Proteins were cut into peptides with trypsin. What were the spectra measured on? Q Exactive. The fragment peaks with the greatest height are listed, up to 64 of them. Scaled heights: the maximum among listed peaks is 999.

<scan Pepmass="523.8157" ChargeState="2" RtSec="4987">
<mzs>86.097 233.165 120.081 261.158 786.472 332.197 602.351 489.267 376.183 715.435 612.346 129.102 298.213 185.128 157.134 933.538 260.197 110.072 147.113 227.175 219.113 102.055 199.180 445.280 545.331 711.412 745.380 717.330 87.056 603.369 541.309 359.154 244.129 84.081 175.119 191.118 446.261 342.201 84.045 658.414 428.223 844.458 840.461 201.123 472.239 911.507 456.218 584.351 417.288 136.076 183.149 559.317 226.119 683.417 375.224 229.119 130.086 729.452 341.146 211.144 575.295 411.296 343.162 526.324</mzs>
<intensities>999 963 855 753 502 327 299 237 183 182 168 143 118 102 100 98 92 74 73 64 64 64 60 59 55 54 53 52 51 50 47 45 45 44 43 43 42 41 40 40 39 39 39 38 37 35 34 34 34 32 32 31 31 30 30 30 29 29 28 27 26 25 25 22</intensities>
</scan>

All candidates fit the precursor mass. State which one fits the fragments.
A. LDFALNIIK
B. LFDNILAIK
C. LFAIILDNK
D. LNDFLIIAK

C: LFAIILDNK.

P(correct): 99%
Annotation:
m/z 86.097: imm. L/I
m/z 233.165: a2
m/z 120.081: imm. F
m/z 261.158: b2
m/z 786.472: b7
m/z 332.197: b3
m/z 602.351: y5
m/z 489.267: y4
m/z 376.183: y3
m/z 715.435: y6
m/z 129.102: y1-H2O
m/z 298.213: internal AII
m/z 185.128: internal AI
m/z 157.134: internal AI-CO
m/z 933.538: y8
m/z 147.113: y1
m/z 227.175: internal II
m/z 219.113: internal FA
m/z 199.180: internal II-CO
m/z 445.280: b4
m/z 87.056: imm. N
m/z 359.154: y3-NH3
m/z 244.129: y2-NH3
m/z 84.081: imm. K-NH3
m/z 191.118: internal FA-CO
m/z 342.201: internal ILD
m/z 201.123: internal LD-CO
m/z 472.239: y4-NH3
m/z 417.288: a4
m/z 229.119: internal LD
m/z 130.086: y1-NH3
m/z 411.296: internal AIIL
m/z 343.162: internal LDN